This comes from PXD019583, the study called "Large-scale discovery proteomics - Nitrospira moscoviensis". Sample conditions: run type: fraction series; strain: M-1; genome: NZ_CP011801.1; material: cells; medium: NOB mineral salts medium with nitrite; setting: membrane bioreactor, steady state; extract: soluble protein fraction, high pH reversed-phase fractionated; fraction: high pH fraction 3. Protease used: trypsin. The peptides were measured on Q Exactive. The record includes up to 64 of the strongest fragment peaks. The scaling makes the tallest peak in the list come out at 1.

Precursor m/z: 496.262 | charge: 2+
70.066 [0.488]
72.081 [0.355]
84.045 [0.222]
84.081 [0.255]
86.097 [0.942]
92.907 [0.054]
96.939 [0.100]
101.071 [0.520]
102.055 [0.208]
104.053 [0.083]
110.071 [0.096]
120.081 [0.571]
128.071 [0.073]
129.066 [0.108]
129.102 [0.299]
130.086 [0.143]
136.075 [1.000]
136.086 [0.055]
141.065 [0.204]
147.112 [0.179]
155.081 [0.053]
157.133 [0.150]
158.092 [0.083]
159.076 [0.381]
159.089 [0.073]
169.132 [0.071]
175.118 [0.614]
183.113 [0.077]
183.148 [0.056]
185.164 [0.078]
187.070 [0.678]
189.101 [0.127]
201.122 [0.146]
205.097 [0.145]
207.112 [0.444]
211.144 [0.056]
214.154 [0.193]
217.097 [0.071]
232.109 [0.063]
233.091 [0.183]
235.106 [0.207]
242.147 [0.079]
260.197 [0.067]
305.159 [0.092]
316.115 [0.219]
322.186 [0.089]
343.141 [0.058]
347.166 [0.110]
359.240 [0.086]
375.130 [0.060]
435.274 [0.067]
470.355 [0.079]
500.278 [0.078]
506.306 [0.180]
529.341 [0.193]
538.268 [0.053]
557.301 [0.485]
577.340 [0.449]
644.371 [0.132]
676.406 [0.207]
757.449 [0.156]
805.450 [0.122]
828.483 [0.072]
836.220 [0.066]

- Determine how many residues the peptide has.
  A total of 9 residues.

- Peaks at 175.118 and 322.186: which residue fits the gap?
  With a residue mass of 147.068, phenylalanine (F) matches the gap of 147.068.

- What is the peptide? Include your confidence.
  {"GEEVAALFR": 0.99}

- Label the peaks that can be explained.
  72.08 = immonium V | 84.05 = immonium E-H2O | 86.10 = immonium L/I | 102.06 = immonium E | 120.08 = immonium F | 158.09 = y1-NH3 | 159.08 = a2 | 175.12 = y1 | 187.07 = b2 | 242.15 = internal VAA | 305.16 = y2-NH3 | 316.12 = b3 | 322.19 = y2 | 435.27 = y3 | 506.31 = y4 | 577.34 = y5 | 676.41 = y6 | 805.45 = y7